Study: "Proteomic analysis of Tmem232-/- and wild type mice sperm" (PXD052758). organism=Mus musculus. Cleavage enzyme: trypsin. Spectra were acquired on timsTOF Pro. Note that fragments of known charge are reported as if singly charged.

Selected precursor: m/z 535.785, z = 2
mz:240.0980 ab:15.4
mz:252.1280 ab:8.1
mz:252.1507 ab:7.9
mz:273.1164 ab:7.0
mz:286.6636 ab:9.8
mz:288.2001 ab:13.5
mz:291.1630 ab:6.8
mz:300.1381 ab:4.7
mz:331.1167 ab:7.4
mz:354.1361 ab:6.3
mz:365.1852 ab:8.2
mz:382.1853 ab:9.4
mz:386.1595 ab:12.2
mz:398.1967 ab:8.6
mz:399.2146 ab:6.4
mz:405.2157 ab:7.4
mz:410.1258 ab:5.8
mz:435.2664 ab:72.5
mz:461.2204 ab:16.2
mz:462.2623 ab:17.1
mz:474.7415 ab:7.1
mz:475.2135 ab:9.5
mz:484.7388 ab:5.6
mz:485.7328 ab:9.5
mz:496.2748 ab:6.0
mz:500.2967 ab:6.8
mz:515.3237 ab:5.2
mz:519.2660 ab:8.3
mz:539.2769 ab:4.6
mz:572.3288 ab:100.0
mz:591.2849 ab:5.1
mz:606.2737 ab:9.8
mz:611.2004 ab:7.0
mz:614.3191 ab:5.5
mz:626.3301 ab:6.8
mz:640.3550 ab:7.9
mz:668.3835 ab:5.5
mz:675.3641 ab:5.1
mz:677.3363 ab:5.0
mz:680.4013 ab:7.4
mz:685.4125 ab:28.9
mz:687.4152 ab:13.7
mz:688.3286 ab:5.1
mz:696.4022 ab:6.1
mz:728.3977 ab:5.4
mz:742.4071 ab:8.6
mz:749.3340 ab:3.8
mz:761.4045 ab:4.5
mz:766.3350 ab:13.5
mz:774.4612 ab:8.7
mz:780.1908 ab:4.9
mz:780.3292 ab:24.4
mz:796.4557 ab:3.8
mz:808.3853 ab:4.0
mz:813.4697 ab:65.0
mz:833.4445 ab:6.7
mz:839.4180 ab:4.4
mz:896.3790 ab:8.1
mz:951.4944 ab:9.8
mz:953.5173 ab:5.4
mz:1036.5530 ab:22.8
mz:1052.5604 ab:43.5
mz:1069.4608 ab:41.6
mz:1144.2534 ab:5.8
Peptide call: EQQLHFIR
Confidence: 0.98
Next best: none close
Modifications: none
Molecular formula: C48H75N15O13
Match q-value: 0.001
Protein: Choline/ethanolamine kinase (Chkb, O55229)
Taxon: Mus musculus
Residues the ladder does not order: E1-Q2, I7-R8
Ions assigned:
| m/z | ion |
|---|---|
| 288.20 | y2 |
| 435.27 | y3 |
| 572.33 | y4 |
| 286.66 | y4^2 |
| 685.41 | y5 |
| 813.47 | y6 |
| 386.16 | b3 |
| 668.38 | y5-17 |
| 796.46 | y6-17 |
| 240.10 | b2-18 |
| 766.34 | b6-17 |